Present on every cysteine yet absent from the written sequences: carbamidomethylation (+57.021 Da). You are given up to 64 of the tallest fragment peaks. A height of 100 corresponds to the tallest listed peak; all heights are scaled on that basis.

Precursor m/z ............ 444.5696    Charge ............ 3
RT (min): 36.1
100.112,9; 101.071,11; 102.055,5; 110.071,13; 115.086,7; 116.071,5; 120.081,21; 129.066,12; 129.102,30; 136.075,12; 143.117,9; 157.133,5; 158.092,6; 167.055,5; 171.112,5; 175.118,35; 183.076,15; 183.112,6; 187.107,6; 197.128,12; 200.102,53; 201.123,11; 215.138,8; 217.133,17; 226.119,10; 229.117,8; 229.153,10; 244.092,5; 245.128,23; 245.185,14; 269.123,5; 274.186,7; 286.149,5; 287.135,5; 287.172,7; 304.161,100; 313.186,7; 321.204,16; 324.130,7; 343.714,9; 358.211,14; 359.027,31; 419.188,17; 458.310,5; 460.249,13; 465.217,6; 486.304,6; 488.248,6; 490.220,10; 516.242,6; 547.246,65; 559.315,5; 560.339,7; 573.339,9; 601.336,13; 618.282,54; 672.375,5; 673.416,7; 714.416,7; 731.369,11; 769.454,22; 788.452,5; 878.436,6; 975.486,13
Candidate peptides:
#1 LDKPFLAGADER (confidence 0.99)
Monoisotopic mass: 1330.6881 Da
Matched intensity: 62%
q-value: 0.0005
Precursor neutral mass: 1330.687 Da
Order not shown by the fragments: L1-D2
Assignments: y1 (175.118), y2 (304.161), y3 (419.188), y4 (490.220), y5 (547.246), y6 (618.282), y7 (731.369), y8 (878.436), y9 (975.486), y9²⁺ (488.248), b2 (229.117), b5 (601.336), b6 (714.416), y1-NH3 (158.092), y2-H2O (286.149), y2-NH3 (287.135), a2 (201.123), a5 (573.339), internal-AG-CO (101.071), internal-AG (129.066), internal-AGA (200.102), internal-PF-CO (217.133), internal-GAD (244.092), internal-PF (245.128), internal-LAGA (313.186), internal-PFL (358.211), internal-KPFL (486.304), immonium E (102.055), immonium F (120.081)

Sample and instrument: Proteins were proteolysed with trypsin. Analysis was carried out on Q Exactive.